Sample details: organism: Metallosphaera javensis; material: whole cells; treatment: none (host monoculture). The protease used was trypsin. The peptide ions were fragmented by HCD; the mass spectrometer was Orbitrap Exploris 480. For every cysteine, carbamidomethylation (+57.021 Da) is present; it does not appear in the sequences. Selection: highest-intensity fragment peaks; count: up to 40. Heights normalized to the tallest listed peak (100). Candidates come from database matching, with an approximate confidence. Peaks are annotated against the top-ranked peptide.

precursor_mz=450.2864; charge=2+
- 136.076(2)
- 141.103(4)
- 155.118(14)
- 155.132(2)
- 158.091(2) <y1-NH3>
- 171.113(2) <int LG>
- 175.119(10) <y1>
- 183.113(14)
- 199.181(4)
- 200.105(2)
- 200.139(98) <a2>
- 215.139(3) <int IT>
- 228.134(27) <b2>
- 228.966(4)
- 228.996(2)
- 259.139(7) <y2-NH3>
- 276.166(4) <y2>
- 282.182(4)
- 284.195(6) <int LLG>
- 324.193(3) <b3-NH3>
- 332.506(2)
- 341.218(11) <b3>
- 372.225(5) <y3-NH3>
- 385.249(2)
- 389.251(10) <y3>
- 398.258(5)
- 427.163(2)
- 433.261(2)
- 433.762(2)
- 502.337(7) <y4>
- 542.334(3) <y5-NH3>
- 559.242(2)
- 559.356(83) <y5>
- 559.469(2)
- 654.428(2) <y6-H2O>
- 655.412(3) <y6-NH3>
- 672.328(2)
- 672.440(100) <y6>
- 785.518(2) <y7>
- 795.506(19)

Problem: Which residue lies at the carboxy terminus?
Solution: Arginine (R).

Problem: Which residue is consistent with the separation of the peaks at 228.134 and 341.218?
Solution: The spacing comes out at 113.084. That corresponds to leucine or isoleucine (L/I), residue mass 113.084.

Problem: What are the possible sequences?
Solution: NLLGIITR
P(correct): 0.99

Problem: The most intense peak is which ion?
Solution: m/z 672.440 = y6; the last 6 residues (LGIITR), charge 1+.

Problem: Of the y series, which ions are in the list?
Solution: y1, y2, y3, y4, y5, y6 and y7.